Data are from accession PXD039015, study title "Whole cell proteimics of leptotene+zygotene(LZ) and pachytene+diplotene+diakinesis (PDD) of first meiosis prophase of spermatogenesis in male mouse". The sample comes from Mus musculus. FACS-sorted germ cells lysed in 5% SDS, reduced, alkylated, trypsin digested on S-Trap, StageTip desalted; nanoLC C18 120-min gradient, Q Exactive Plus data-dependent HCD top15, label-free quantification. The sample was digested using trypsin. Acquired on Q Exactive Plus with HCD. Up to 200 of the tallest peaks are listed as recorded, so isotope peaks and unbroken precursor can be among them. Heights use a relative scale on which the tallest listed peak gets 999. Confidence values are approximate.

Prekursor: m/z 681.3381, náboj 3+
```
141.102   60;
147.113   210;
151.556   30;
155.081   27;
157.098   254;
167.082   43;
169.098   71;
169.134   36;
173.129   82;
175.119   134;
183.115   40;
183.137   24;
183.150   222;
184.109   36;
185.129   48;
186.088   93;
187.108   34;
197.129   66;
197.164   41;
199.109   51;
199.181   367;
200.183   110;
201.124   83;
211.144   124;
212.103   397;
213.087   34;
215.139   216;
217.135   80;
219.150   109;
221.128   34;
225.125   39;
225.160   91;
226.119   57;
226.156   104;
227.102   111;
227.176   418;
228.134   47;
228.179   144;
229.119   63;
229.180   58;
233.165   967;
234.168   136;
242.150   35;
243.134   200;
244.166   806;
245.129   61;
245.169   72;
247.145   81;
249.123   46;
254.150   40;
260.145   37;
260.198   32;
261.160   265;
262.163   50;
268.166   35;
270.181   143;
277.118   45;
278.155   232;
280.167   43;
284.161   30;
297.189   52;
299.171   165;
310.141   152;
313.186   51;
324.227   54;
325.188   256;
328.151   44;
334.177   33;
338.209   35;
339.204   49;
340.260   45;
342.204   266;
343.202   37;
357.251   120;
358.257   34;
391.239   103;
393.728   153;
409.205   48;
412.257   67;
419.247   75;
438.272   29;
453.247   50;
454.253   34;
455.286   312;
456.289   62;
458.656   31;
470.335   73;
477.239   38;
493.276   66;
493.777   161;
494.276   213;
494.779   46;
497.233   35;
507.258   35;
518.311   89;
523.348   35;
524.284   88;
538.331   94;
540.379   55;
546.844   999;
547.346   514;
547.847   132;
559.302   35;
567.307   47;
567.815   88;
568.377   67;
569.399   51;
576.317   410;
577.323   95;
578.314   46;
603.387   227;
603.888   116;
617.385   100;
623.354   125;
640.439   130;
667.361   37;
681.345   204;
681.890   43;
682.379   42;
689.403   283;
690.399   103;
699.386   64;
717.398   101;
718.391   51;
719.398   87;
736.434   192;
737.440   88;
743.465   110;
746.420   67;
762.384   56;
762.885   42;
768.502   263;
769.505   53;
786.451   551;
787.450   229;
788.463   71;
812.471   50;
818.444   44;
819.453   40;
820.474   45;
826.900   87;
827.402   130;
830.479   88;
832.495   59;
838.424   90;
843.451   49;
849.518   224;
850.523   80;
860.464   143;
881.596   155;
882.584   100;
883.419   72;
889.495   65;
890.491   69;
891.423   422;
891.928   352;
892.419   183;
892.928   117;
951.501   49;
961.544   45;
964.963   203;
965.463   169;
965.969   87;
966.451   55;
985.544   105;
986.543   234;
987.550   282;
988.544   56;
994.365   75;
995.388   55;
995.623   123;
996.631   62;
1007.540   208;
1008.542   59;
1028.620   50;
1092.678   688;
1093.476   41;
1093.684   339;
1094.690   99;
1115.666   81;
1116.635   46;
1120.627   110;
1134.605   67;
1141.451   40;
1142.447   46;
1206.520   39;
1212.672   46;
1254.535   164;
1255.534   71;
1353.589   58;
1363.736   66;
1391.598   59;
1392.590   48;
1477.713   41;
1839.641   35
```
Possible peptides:
#1 LFEEFRDSDDVLGQIMK	0.99
Mods: none; Calculated mass: 2040.9826 Da; Error: +4.8 ppm; Intensity explained: 22%; Backbone bonds with an ion: 10 of 16; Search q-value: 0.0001; Protein: Protein timeless homolog (Timeless, Q9R1X4); Position in protein: 895-911; Organism: Mus musculus; Observed mass: 2040.992 Da; Order not fixed by the main ion series: F5-D10, G13-Q14
Ion assignments: y1 at 147.113, a2 at 233.165, a2 isotope at 234.168, y2-18 at 260.145, b2 at 261.160, b2 isotope at 262.163, int. VLG at 270.181, y2 at 278.155, int. LGQ at 299.171, y3 at 391.239, int. LGQI at 412.257, y5 at 576.317, y5 isotope at 577.323, y6 at 689.403, y6 isotope at 690.399, y13^2+ at 762.384, y13^2+ isotope at 762.885, y7 at 788.463, y14^2+ at 826.900, y14^2+ isotope at 827.402, y15^2+ at 891.423, y15^2+ isotope at 891.928, y16^2+ at 964.963, y16^2+ isotope at 965.463, y16^2+ 2nd isotope at 965.969, b10 at 1254.535, b10 isotope at 1255.534, b11 at 1353.589
Another precursor seems to contribute: IAQFLSGIPETVPLSTVNR/3 at m/z 681.38, with y1 at 175.119, b2 at 185.129, b3 at 313.186, b7 at 717.398, y7 at 786.451, b8 at 830.479